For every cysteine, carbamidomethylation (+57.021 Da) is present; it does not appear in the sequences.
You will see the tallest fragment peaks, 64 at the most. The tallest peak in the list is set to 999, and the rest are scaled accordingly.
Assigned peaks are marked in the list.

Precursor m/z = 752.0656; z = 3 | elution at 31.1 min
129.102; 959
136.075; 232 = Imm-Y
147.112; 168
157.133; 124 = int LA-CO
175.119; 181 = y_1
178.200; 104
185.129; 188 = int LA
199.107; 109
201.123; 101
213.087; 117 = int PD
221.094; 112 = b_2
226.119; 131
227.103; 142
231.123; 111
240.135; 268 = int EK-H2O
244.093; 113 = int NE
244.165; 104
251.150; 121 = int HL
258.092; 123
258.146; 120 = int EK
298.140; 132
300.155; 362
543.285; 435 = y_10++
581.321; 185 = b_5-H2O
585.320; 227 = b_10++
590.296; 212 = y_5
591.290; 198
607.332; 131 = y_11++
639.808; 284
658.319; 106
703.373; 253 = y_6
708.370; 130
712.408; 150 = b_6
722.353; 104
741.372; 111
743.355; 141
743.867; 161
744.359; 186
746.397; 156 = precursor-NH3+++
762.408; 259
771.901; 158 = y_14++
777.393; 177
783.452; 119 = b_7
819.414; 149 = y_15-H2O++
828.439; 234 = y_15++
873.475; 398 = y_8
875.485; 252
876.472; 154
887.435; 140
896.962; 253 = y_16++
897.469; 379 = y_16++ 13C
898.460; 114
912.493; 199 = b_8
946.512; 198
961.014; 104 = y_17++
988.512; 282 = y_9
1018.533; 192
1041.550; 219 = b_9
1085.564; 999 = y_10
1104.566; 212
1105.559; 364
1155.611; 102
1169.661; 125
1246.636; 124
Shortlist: {"YGLKHLAEEKPDGLINEATR": "near certain"}
PTMs: none; Theoretical neutral mass: 2253.1753 Da; Precursor error: -0.2 ppm; Intensity explained: 52%; Measured neutral mass: 2253.175 Da

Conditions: Sample conditions: run type: standard. Ion dissociation was performed by HCD. These are synthetic peptides, not a digest.